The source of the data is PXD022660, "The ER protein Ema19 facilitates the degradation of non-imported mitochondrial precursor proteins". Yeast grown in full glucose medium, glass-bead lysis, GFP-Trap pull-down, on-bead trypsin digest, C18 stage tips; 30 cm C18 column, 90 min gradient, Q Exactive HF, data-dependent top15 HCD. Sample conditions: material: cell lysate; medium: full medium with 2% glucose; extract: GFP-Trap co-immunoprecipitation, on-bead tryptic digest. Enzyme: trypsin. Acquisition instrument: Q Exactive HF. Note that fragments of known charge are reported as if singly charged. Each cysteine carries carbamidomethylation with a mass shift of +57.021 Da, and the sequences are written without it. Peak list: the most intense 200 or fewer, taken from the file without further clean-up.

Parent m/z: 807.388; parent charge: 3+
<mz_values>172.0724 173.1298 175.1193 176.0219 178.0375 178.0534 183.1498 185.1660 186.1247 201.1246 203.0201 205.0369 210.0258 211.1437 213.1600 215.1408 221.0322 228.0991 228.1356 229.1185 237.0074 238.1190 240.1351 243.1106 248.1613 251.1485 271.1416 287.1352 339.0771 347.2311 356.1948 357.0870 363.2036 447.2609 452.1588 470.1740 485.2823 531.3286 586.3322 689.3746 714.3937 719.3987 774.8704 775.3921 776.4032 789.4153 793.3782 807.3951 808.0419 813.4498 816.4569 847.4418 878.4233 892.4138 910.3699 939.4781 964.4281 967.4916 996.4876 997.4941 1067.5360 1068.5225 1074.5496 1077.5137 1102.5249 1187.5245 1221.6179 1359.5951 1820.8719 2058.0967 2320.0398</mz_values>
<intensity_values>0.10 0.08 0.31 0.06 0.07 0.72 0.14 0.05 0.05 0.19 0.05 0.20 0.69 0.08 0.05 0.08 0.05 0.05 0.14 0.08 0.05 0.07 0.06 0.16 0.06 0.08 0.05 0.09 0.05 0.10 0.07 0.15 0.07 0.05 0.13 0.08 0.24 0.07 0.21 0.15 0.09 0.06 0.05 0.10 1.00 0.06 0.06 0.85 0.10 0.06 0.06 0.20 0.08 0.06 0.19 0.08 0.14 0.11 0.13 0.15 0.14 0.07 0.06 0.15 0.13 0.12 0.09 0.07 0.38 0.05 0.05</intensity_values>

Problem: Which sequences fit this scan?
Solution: GKTGNDYVELFEAGYGGSDLVTK, secure

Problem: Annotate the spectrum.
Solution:
248.1613,y2
347.2311,y3
719.3987,y7
776.4032,y8
939.4781,y9
996.4876,y10
1067.5360,y11
793.3782,y15++
186.1247,b2
287.1352,b6++
964.4281,b9
1077.5137,b10
807.3951,precursor+++
997.4941,y10 13C

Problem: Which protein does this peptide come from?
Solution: Signal recognition particle receptor subunit alpha homolog (SRP101, P32916, Saccharomyces cerevisiae), residues 468 to 490.

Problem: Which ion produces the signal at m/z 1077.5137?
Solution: That's b10 at m/z 1077.5137, in other words the first 10 residues (GKTGNDYVEL), charge 1+.